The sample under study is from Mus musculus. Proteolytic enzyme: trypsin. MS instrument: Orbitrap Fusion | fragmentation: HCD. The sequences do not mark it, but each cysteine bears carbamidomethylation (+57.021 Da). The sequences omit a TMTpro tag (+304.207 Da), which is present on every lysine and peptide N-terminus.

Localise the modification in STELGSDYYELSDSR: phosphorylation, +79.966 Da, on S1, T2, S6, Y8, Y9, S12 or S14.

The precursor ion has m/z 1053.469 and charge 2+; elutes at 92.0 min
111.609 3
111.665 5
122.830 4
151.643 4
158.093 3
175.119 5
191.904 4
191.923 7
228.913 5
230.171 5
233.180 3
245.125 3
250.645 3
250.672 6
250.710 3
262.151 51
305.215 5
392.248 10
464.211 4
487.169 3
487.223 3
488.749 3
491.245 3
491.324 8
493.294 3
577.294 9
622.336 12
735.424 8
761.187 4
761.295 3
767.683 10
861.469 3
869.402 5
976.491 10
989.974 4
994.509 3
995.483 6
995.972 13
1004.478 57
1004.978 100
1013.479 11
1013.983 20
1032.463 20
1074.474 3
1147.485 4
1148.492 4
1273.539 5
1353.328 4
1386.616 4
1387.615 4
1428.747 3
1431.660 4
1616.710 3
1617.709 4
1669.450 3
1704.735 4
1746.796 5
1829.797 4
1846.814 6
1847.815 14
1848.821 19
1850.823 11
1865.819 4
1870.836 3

The site of modification is S6; the peptide is STELGS(+79.97)DYYELSDSR. With the modification on S6 there is a fit to y8 at 1032.463, b7 at 1074.474 and y9 at 1147.485; with it on Y8 there is not. The fragment evidence, y7 at 869.402, y8 at 1032.463 and y9 at 1147.485, agrees with S6 but not with Y9. Checked against b2 at 493.294, b3 at 622.336 and b4 at 735.424: S6 fits, no fit for T2.

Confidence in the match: almost certain, 99%
Ions assigned:
158.093	y1-NH3
175.119	y1
245.125	y2-NH3
262.151	y2
305.215	whole tag
392.248	b1
464.211	y4
493.294	b2
577.294	y5
622.336	b3
735.424	b4
861.469	b6-H3PO4
869.402	y7
976.491	b7-H3PO4
1004.478	p-H3PO4++
1004.978	p-H3PO4++ isotope
1032.463	y8
1074.474	b7
1147.485	y9
1148.492	y9 isotope
1273.539	y11-H3PO4
1386.616	y12-H3PO4
1387.615	y12-H3PO4 isotope
1431.660	b10-H3PO4
1616.710	y14-H3PO4
1617.709	y14-H3PO4 isotope
1746.796	b13-H3PO4